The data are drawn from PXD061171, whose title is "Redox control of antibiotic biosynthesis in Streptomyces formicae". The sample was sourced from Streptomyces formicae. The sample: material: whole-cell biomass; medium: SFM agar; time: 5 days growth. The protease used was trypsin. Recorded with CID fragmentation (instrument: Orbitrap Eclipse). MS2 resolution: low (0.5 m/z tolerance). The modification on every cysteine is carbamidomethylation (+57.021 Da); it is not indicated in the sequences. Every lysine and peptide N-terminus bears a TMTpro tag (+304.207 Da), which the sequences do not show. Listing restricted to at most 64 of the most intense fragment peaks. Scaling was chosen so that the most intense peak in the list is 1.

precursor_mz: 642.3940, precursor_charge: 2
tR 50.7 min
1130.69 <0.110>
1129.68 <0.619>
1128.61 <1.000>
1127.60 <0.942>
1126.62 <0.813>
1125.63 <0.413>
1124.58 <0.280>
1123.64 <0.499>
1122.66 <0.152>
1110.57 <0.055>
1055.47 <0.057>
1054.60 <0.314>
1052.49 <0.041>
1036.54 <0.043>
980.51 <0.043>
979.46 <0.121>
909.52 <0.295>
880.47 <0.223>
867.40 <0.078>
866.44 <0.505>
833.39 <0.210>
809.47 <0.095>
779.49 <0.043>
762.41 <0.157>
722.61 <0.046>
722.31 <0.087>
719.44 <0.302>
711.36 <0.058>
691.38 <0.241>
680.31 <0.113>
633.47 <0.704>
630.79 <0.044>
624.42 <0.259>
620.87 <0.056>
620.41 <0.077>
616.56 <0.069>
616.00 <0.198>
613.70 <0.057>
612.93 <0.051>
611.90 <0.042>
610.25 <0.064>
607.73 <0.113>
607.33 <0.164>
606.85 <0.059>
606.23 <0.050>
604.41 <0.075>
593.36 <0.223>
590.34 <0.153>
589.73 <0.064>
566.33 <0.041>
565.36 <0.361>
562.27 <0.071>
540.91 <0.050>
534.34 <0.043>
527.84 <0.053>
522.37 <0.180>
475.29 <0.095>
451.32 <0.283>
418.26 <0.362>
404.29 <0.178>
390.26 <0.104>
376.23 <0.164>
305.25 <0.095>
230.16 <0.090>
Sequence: LGSEAAK
How sure: 0.99
Other possibilities: none
Calculated mass: 1282.7742 Da | Matched intensity: 27% | Bonds covered: 6 of 6 | Species: Streptomyces formicae | Observed mass: 1282.773 Da
Labelled peaks:
y_1: 451.32
y_2: 522.37
y_3: 593.36
y_4: 722.31
y_5: 809.47
y_6: 866.44
b_1: 418.26
b_2: 475.29
b_3: 562.27
b_4: 691.38
b_5: 762.41
b_6: 833.39
a_1: 390.26
a_3: 534.34
precursor-H2O++: 633.47
y_6 isotope: 867.40